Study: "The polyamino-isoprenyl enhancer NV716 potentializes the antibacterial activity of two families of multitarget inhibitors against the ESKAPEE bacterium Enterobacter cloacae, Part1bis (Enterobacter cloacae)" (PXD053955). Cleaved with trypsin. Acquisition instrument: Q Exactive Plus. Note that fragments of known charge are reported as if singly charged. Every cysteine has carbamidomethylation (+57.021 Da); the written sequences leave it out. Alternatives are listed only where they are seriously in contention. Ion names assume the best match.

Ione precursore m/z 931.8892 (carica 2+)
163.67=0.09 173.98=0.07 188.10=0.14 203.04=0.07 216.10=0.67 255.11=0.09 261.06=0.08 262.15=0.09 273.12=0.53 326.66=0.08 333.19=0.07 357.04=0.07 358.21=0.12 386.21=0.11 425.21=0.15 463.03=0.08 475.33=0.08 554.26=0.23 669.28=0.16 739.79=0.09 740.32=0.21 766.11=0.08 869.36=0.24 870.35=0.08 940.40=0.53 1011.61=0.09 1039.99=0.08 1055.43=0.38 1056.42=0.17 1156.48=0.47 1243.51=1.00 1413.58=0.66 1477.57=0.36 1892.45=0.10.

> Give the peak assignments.
y2 (262.15) | y3 (425.21) | y4 (554.26) | y5 (669.28) | y6 (740.32) | y7 (869.36) | y8 (940.40) | y9 (1055.43) | y10 (1156.48) | y11 (1243.51) | y13 (1477.57) | b2 (216.10) | b3 (273.12) | b4 (386.21) | y13-CH4SO (1413.58) | b3-H2O (255.11) | a2 (188.10) | a4 (358.21) | y7 iso1 (870.35) | y9 iso1 (1056.42)

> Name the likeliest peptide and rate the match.
NTGLSM(+15.99)STDAEADEYSR (confident, 99%)

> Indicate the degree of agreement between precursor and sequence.
With a calculated m/z of 931.8891, the error comes to +0.1 ppm.

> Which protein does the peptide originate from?
PF03932 family protein CutC (cutC, A0A0M9I6K0), residues 223 to 239.